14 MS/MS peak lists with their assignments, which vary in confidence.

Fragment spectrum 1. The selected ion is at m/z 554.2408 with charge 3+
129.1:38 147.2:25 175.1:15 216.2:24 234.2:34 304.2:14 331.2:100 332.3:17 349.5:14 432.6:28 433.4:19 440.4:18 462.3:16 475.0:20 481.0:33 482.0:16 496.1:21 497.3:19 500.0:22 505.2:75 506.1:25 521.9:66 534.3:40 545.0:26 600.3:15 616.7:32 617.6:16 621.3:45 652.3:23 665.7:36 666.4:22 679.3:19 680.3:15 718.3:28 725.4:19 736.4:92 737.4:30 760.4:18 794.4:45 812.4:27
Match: KSS(+79.97)PSTGSLDSGNESK
How sure: 65%
Competing matches: KS(+79.97)SPSTGSLDSGNESK (15%); KSSPS(+79.97)TGSLDSGNESK (15%)
Positional isomers that this scan does not fully resolve.
Assignments, taking the likeliest candidate: 129.1 (y1-H2O), 147.2 (y1), 216.2 (b2), 234.2 (y2), 521.9 (p-H3PO4(3+)), 534.3 (y5), 621.3 (y6), 665.7 (b14-H3PO4(2+)), 718.3 (y7-H2O or y15-H3PO4(2+)), 725.4 (b7), 736.4 (y7), 737.4 (y7 iso1), 794.4 (b8-H2O), 812.4 (b8)

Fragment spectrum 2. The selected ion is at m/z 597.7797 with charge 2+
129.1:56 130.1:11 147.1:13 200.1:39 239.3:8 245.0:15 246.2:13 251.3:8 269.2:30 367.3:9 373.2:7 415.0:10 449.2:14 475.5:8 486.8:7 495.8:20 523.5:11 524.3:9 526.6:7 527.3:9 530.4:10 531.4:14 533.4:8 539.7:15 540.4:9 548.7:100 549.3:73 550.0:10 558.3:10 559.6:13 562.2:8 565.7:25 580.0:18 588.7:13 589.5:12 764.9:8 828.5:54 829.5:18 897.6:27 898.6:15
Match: none found

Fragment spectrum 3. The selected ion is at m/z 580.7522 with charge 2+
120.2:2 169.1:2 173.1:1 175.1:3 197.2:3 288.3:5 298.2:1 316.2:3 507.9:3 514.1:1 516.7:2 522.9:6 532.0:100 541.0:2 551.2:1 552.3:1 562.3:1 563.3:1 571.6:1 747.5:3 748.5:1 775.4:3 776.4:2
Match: no peptide assigned

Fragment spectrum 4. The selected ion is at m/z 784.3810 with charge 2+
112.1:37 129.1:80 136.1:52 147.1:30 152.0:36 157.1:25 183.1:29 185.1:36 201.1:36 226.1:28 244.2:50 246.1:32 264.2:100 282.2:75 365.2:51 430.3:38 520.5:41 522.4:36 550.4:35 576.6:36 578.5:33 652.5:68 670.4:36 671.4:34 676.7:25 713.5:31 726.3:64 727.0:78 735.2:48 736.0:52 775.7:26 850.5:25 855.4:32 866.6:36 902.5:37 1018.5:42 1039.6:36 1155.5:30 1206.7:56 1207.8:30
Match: VTVLHYSGNVSS(+79.97)PK
How sure: 90%
Competing matches: VTVLHYSGNVS(+79.97)SPK (5%)
Positional isomers that this scan does not fully resolve.
Assignments, taking the likeliest candidate: 129.1 (y1-H2O), 136.1 (immonium Y), 147.1 (y1), 183.1 (b2-H2O), 201.1 (b2), 226.1 (y2-H2O), 244.2 (y2), 282.2 (b3-H2O), 550.4 (b5), 578.5 (y10(2+)), 670.4 (y7-H3PO4), 713.5 (b6), 735.2 (p-H3PO4(2+)), 775.7 (p-H2O(2+)), 855.4 (y8), 1018.5 (y9), 1155.5 (y10)

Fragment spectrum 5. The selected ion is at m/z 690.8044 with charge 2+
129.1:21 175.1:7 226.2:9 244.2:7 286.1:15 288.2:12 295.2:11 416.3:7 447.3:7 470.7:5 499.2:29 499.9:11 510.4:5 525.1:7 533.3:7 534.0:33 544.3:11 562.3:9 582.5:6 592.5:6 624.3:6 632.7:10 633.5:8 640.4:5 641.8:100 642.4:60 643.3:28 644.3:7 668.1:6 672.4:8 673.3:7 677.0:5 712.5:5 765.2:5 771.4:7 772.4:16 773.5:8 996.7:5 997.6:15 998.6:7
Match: no confident match

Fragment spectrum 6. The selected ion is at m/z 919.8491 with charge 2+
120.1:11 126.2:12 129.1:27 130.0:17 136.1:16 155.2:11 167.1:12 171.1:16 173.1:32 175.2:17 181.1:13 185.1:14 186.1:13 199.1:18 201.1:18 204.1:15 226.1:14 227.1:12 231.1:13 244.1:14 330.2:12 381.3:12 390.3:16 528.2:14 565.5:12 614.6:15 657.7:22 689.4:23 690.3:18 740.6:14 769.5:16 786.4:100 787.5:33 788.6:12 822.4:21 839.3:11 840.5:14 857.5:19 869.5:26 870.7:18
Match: SLEDS(+79.97)PYT(+79.97)PPSDSQR
How sure: 90%
Assignments: 136.1 (immonium Y), 173.1 (a2), 175.2 (y1), 201.1 (b2), 330.2 (b3), 390.3 (y3), 614.6 (y10(2+)), 689.4 (y6), 786.4 (y7), 787.5 (y7 iso1), 869.5 (y8-H3PO4), 870.7 (y8-H3PO4 iso1)

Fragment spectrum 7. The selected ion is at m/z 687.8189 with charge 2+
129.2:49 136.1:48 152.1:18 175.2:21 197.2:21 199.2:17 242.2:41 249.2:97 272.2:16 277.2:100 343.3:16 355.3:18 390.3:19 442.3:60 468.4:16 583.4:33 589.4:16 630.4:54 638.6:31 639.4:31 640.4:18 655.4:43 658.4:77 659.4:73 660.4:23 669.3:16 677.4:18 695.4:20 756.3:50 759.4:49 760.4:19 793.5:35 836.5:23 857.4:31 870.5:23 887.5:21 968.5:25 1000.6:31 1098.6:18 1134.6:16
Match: LYLQTPTSS(+79.97)ER
How sure: 45%
Competing matches: LYLQTPTS(+79.97)SER (35%); LYLQTPT(+79.97)SSER (15%)
Positional isomers that this scan does not fully resolve.
Assignments, taking the likeliest candidate: 136.1 (immonium Y), 175.2 (y1), 249.2 (a2), 277.2 (b2), 390.3 (b3), 638.6 (p-H3PO4(2+)), 658.4 (y6-H3PO4), 756.3 (y6), 759.4 (y7-H3PO4), 760.4 (y7-H3PO4 iso1), 857.4 (y7), 887.5 (y8-H3PO4 or b8-NH3), 968.5 (y8-NH3), 1000.6 (y9-H3PO4), 1098.6 (y9)

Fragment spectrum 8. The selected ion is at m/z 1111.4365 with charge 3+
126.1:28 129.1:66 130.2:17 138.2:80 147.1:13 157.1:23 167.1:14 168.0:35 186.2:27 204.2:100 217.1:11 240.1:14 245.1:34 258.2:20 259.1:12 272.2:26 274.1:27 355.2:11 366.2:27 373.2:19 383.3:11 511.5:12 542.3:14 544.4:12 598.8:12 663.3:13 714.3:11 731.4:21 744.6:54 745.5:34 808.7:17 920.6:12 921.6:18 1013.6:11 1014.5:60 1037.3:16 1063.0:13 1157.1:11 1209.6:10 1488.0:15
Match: not identified

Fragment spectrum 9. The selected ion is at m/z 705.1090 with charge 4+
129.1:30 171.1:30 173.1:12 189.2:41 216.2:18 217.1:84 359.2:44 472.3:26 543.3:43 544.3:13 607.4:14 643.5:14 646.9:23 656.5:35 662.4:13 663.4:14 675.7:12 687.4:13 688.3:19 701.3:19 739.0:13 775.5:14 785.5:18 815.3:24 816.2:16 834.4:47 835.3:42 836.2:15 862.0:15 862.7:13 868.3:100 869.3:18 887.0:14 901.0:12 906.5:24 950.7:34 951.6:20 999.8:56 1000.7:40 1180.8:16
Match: none found

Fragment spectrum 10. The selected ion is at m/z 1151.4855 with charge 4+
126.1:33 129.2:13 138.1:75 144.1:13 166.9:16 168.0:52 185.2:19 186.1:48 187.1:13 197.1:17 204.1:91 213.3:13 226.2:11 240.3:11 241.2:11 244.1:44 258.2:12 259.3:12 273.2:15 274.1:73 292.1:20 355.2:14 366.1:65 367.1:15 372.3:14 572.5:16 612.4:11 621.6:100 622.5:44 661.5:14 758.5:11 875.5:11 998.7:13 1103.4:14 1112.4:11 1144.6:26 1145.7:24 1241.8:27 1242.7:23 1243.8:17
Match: not identified

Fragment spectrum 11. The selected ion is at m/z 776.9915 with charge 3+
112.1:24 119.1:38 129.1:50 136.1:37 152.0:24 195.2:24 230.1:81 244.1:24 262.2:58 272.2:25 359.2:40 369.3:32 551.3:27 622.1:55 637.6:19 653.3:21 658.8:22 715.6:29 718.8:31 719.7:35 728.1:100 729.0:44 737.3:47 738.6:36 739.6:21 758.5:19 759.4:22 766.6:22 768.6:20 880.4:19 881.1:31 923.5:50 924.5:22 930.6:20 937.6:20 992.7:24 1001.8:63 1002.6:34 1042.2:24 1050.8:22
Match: TQEISRPNS(+79.97)PSEGEGESSDSR
How sure: 80%
Competing matches: TQEISRPNSPS(+79.97)EGEGESSDSR (15%)
Positional isomers that this scan does not fully resolve.
Assignments, taking the likeliest candidate: 230.1 (b2), 244.1 (y2-H2O), 262.2 (y2), 359.2 (b3), 369.3 (y7(2+)), 551.3 (y5), 653.3 (y13-H3PO4(2+)), 737.3 (y7), 759.4 (y14(2+)), 880.4 (y17-H3PO4(2+)), 923.5 (y9), 924.5 (y9 iso1), 1050.8 (y19(2+))

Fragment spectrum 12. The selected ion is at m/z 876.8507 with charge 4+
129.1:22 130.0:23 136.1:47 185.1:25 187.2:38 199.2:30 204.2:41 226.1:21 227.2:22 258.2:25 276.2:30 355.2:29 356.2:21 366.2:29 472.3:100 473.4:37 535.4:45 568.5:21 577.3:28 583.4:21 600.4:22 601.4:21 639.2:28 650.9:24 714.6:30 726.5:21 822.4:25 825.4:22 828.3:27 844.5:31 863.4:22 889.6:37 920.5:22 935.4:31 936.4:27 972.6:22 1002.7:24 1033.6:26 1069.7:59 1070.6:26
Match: unidentified

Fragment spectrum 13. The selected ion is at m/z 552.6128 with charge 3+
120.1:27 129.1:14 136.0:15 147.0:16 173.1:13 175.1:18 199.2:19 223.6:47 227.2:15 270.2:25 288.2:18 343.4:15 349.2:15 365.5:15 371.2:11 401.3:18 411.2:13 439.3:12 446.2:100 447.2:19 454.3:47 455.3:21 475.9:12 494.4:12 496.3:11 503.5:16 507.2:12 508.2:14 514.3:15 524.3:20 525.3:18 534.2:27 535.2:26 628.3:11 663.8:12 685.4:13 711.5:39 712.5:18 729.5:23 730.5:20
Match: none found

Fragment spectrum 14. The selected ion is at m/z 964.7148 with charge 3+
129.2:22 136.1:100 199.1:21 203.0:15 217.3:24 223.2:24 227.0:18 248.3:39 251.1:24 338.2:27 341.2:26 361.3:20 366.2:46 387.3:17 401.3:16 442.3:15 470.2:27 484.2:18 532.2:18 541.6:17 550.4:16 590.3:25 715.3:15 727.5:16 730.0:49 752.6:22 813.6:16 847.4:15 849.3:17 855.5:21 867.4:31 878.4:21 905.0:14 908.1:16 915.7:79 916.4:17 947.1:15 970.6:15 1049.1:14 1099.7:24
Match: YSDTTDS(+79.97)DPENEPFDEDQHTQITK
How sure: 60%
Competing matches: YSDTT(+79.97)DSDPENEPFDEDQHTQITK (20%); YSDT(+79.97)TDSDPENEPFDEDQHTQITK (15%)
Positional isomers that this scan does not fully resolve.
Assignments, taking the likeliest candidate: 129.2 (y1-H2O), 136.1 (immonium Y), 223.2 (a2), 248.3 (y2), 251.1 (b2), 338.2 (a3), 361.3 (y3), 366.2 (b3), 550.4 (y9(2+) or b5-H2O), 590.3 (y5), 727.5 (y6), 730.0 (y12(2+)), 855.5 (y7), 867.4 (b8-H3PO4), 915.7 (y15(2+)), 970.6 (y8 or b17-H3PO4(2+)), 1099.7 (y9)

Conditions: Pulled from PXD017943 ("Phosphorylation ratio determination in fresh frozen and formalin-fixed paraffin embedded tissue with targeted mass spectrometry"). This sample is of Homo sapiens origin. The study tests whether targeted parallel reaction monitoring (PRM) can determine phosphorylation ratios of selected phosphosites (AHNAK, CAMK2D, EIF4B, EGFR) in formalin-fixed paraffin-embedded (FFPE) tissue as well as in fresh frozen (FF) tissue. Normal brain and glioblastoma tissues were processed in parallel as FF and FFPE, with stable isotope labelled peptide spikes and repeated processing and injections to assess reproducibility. Note that the instrument was Orbitrap Fusion Lumos. Low-resolution MS/MS; allow 0.5 m/z on fragment masses.